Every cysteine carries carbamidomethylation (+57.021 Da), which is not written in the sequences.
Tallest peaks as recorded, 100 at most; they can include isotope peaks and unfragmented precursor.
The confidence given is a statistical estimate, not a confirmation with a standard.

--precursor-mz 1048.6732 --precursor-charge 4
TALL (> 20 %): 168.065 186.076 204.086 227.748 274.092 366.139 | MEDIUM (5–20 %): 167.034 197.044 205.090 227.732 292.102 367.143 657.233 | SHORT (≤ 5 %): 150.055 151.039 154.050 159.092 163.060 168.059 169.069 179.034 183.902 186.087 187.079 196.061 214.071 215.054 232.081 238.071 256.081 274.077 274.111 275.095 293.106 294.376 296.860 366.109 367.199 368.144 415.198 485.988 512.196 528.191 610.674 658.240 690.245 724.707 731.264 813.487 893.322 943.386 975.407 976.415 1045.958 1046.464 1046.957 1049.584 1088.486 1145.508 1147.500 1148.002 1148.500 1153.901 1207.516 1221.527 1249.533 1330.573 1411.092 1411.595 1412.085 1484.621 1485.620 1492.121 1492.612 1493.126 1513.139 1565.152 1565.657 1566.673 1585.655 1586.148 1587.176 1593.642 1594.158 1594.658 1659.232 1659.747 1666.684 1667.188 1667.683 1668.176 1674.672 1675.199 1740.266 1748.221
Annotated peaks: y3 (367.199) | y8 (975.407) | y9 (1088.486) | b3 (415.198) | oxonium HexNAc-2H2O (168.065) | oxonium HexNAc-H2O (186.076) | oxonium HexNAc (204.086) | oxonium NeuAc-H2O (274.092) | oxonium NeuAc (292.102) | oxonium HexHexNAc (366.139) | oxonium HexHexNAcFuc (512.196) | oxonium Hex2HexNAc (528.191) | oxonium HexHexNAcNeuAc (657.233) | Y0++ (1045.958) | Y1++ (1147.500) | Y4++ (1411.092) | Y5++ (1492.121) | W immonium (159.092) | oxonium HexNAc-2H2O iso1 (169.069) | oxonium HexNAc-H2O iso1 (187.079) | oxonium HexNAc iso1 (205.090) | oxonium NeuAc-H2O iso1 (275.095) | oxonium NeuAc iso1 (293.106) | oxonium HexHexNAc iso1 (367.143) | oxonium HexHexNAc iso2 (368.144) | oxonium HexHexNAcNeuAc iso1 (658.240) | y8 iso1 (976.415) | Y0++ iso1 (1046.464) | Y0++ iso2 (1046.957) | Y1++ iso1 (1148.002) | Y1++ iso2 (1148.500) | Y4++ iso1 (1411.595) | Y4++ iso2 (1412.085) | Y5++ iso1 (1492.612) | Y5++ iso2 (1493.126)
Matches:
- LDWLGN(+2100.76)CSGLNDESYGYK [very likely]
Modified residues: an N-glycan of composition HexNAc5Hex4Fuc1NeuAc1 on N6
Precursor mass error: -0.7 ppm
Bonds covered: 4 of 17

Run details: The digestion used trypsin. Tandem mass spectra were obtained by HCD.